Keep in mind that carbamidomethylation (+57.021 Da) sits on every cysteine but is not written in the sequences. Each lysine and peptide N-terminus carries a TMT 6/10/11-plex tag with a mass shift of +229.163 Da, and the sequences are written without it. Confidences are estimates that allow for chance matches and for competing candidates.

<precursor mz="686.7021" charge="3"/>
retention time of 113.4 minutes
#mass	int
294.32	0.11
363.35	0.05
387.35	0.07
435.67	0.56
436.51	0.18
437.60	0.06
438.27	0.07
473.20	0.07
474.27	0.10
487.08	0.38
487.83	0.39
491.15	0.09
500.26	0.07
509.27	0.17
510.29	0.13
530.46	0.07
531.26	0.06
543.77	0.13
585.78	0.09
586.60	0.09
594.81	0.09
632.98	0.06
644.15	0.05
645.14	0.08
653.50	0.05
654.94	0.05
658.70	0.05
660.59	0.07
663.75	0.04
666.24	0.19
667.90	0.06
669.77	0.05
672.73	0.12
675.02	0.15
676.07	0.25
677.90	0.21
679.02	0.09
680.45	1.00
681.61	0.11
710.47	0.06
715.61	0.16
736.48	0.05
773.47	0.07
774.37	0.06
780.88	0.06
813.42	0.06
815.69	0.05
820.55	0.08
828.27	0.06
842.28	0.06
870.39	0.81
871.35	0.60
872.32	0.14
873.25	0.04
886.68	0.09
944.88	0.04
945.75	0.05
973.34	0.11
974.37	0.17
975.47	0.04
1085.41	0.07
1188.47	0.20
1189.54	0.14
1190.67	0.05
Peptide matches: {"AM(ox)TMPPVSQPEGSIVLR": "75%", "AMTM(ox)PPVSQPEGSIVLR": "25%"}
The doubt is over which residue is modified.
Measured neutral mass: 2057.084 Da
Labelled peaks for the first candidate: 870.39 (y8) | 435.67 (y8^2) | 487.08 (b7^2) | 1188.47 (b9) | 1189.54 (b9+i) | 543.77 (y10^2) | 973.34 (b7) | 294.32 (y5^2) | 594.81 (b9^2) | 585.78 (b9-18^2) | 1085.41 (y10) | 500.26 (y4) | 773.47 (y7) | 736.48 (b12^2)

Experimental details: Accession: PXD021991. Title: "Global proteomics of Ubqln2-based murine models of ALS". The study covers Homo sapiens and Mus musculus. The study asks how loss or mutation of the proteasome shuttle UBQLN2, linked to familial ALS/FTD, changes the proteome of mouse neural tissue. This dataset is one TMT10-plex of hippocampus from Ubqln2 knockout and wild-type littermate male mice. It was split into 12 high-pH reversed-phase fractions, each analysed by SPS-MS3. Conditions of this sample: material: hippocampus; tmt channels: Ubqln2 knockout and wild type littermates mixed; method: TMT10-plex SPS-MS3, Orbitrap Fusion; fraction: 3. Enzyme used for proteolysis: trypsin. Precursor fragmentation: CID. Fragment masses are of low resolution, good to about 0.5 m/z.